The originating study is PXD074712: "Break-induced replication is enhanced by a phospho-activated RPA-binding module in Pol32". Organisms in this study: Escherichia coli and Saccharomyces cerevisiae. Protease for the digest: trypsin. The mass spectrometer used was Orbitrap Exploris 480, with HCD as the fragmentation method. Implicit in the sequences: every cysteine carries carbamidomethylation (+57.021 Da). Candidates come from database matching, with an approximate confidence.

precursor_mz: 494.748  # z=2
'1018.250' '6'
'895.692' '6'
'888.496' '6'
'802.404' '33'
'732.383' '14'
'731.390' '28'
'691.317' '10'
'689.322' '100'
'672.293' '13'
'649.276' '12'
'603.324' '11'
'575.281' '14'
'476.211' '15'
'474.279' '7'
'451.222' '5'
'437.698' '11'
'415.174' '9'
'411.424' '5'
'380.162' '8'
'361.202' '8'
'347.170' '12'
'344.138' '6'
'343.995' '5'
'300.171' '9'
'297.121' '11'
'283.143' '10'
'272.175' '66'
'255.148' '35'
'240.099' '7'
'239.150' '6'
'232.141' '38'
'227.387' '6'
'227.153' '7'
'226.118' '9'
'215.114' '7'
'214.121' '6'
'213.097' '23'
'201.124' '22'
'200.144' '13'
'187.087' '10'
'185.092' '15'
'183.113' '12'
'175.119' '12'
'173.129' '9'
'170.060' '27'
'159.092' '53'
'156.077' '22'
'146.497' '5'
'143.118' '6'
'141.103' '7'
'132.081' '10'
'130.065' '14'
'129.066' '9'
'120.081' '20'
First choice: WINVEDGR - 0.99
Modifications: none
Backbone bonds with an ion: 7 of 7
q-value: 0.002
Taxon: Escherichia coli
Measured neutral mass: 987.481 Da
Specificity: one end was not made by the enzyme
Order not fixed by the main ion series: none
Explained peaks: 159.092 imm. W, 175.119 y1, 214.121 internal NV, 215.114 y2-NH3, 232.141 y2, 272.175 a2, 300.171 b2, 347.170 y3, 476.211 y4, 575.281 y5, 672.293 y6-NH3, 689.322 y6, 802.404 y7